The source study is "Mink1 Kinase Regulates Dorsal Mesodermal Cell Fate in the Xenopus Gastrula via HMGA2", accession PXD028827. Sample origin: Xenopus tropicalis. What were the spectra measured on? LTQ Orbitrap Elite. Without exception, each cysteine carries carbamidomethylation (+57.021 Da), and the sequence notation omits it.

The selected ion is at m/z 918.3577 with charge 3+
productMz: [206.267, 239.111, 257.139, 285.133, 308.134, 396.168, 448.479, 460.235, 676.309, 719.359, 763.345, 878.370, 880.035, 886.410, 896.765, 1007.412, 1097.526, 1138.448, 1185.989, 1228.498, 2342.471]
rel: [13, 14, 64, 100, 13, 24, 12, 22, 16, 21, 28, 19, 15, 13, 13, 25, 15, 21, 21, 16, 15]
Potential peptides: unassigned
Measured neutral mass: 2752.051 Da